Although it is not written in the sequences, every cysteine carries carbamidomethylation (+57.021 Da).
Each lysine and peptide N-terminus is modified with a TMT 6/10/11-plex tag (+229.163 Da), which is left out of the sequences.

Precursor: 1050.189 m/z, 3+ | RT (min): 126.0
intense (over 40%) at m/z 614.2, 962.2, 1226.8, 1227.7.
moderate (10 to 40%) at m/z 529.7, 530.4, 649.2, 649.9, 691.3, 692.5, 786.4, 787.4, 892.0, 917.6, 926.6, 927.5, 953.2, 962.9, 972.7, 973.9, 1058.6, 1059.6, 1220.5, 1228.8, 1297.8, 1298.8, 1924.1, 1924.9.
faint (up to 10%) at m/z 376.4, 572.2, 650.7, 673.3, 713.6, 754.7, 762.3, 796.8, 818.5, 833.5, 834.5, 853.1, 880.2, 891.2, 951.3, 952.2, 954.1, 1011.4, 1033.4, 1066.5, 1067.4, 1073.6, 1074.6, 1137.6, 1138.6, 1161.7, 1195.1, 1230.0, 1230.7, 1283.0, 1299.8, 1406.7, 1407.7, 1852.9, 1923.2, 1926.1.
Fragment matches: 376.4: y(1)+; 614.2: y(10)++; 691.3: y(4)+; 713.6: y(13)++; 786.4: b(5)+; 787.4: b(5)+ isotope; 833.5: y(6)+; 834.5: y(6)+ isotope; 891.2: b(14)++; 917.6: b(15)-H2O++; 926.6: b(15)++; 953.2: b(16)-H2O++; 962.2: b(16)++; 972.7: b(6)+; 1058.6: y(8)+; 1073.6: b(7)+; 1226.8: y(10)+; 1227.7: y(10)+ isotope; 1230.0: b(22)++ or y(22)-H2O++; 1297.8: y(11)+; 1298.8: y(11)+ isotope; 1406.7: b(10)+; 1923.2: b(16)+
Peptide call: DNLTLWTSDMTTDGAAPAPQAAGEEK
Probability correct: 99%
Mods: only the fixed ones | Elemental formula: C129[13C]8H216N32[15N]2O48S | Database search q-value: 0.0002 | Organism: Paratrimastix pyriformis | Observed mass: 3147.545 Da | Order not shown by the fragments: D1-L5, S8-M10, T11-D13, P17-A18, P19-Q20, G23-E25

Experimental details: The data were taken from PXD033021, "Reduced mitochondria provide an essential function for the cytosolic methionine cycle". The sample material stems from Paratrimastix pyriformis. Recorded for this sample: material: cells; tmt channels: differential centrifugation subcellular fractions (LOPIT). Digestion enzyme: trypsin. Spectra were recorded on Orbitrap Fusion using CID fragmentation. The fragment scans are low resolution (about ±0.5 m/z).